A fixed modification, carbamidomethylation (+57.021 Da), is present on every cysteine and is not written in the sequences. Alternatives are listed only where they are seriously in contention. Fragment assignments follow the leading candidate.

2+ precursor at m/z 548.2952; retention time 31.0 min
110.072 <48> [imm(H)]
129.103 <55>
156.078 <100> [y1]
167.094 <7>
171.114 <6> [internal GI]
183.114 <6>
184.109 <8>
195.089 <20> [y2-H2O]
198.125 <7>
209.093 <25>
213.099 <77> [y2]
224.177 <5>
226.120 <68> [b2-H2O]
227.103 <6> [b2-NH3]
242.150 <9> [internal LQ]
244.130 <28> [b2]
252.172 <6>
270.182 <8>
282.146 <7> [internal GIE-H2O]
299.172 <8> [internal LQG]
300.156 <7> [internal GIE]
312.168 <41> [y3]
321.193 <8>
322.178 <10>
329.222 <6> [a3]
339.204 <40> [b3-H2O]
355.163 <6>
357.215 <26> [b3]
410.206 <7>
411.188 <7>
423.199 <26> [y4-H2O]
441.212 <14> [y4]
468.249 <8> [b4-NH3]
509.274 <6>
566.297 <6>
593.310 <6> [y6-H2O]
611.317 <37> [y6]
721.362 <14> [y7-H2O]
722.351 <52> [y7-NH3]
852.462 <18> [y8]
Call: DKLQGIEVGH
Certainty: 99%
Formula: C47H78N14O16
Calculated monoisotopic mass: 1094.5720 Da
Precursor error: +3.5 ppm
Protein match: Probable inactive serine protease 37 (PRSS37, A4D1T9)
Organism: Homo sapiens

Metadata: Sample origin: Homo sapiens. Fragmentation used: HCD.